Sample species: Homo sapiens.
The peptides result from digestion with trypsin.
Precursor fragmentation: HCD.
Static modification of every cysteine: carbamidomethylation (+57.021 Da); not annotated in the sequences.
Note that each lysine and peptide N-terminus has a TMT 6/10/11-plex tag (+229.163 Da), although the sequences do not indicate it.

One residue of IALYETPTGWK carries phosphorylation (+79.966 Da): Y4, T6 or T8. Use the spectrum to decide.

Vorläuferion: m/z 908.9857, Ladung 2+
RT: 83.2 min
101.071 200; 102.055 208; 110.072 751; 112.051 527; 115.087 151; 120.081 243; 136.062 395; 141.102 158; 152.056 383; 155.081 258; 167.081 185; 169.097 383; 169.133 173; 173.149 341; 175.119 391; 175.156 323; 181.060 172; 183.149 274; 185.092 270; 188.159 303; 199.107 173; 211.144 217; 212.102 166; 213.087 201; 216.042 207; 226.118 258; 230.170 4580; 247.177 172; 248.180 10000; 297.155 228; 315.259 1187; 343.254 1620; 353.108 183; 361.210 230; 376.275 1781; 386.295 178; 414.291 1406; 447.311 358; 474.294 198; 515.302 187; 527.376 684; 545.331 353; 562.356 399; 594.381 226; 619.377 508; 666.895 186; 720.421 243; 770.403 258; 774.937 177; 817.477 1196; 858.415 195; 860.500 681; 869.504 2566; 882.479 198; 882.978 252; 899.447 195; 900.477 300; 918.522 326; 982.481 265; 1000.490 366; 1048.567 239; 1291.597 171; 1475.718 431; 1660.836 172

Fits Y4, not T6: b4 at 770.403, b5 at 899.447 and y6 at 918.522. The evidence from y5 at 817.477, y6 at 918.522 and b6 at 1000.490 fits Y4 and not T8. site: Y4 | peptide: IALY[Phospho]ETPTGWK.

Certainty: confident, 99%
Annotation:
376.275	y1
562.356	y2
619.377	y3
720.421	y4
817.477	y5
918.522	y6
343.254	b1
414.291	b2
527.376	b3
770.403	b4
899.447	b5
1000.490	b6
545.331	y2-NH3
982.481	b6-H2O
315.259	a1
386.295	a2
900.477	precursor-NH3(2+)
102.055	imm(E)
216.042	imm(Y(ph))
230.170	intact tag